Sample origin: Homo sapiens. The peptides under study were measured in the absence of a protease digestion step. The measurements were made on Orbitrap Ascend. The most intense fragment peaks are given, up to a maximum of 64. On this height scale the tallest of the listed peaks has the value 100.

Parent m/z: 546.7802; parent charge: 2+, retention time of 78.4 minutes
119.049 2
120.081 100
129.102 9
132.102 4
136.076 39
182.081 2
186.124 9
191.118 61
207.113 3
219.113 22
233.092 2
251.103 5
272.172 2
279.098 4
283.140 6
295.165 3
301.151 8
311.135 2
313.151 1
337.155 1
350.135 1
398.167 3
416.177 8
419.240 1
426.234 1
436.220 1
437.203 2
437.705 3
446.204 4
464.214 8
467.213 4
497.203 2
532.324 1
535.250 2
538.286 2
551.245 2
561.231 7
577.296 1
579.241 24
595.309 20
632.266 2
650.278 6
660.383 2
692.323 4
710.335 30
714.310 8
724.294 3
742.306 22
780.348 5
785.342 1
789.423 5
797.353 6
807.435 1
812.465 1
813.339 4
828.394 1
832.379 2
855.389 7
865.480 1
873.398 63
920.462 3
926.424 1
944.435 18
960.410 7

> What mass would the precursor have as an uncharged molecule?
Multiplying (m/z − 1.00728) by 2 gives a neutral mass of 1091.546 Da.

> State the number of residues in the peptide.
Peptide length = 9 residues.

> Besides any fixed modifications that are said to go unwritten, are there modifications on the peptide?
The answer is no.

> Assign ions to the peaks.
120.081 immonium F; 561.231 b(5); 789.423 y(6); 920.462 y(7); 660.383 y(5); 272.172 y(2); 419.240 y(3); 532.324 y(4)

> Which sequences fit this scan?
1. ATMEQLFPR (high, 99%)
Apparently also in the isolation window: FAYDGKDYL, 2+, precursor 546.26. Ions: 132.102 y(1); 219.113 b(2); 295.165 y(2); 497.203 b(4); 538.286 y(4); 595.309 y(5); 710.335 y(6); 873.398 y(7); 944.435 y(8); 960.410 b(8)